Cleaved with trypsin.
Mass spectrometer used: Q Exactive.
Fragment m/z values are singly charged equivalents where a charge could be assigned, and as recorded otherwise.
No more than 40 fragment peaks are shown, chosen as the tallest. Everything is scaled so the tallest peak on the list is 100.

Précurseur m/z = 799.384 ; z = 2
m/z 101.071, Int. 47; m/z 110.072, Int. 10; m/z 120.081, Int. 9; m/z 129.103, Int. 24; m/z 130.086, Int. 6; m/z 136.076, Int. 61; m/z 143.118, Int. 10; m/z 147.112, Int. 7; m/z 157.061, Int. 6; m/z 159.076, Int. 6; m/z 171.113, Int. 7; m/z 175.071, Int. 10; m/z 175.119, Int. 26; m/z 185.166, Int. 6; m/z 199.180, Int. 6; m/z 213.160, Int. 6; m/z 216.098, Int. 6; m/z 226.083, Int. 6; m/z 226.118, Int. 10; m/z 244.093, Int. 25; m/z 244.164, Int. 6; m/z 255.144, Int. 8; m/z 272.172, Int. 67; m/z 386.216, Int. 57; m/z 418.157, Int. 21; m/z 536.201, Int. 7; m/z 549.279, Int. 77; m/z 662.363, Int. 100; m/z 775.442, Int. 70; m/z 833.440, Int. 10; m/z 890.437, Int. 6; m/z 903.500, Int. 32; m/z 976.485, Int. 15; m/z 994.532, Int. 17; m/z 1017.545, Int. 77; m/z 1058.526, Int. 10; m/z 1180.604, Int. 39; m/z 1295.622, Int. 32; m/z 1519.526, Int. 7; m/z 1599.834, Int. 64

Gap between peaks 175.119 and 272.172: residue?
The two peaks differ by 97.053; this matches proline (P), residue mass 97.053.

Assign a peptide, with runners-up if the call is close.
1) SSQDYNQLLYNPR (secure)

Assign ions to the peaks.
662.363: y5
1017.545: y8
549.279: y4
775.442: y6
272.172: y2
136.076: imm. Y
386.216: y3
101.071: imm. Q
1180.604: y9
903.500: y7
1295.622: y10
175.119: y1
244.093: internal QD
418.157: b4
175.071: b2
255.144: y2-NH3
216.098: internal SQ
157.061: b2-H2O

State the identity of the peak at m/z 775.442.
The signal at m/z 775.442 corresponds to y6, namely the last 6 residues (LLYNPR), charge 1+.

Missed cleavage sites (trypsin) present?
Missed cleavages: none.

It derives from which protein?
LEM3 (Ligand-effect modulator 3) family / CDC50 family (Tb11.01.5340, Q382G0), residues 123 to 135.

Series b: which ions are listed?
b2 and b4.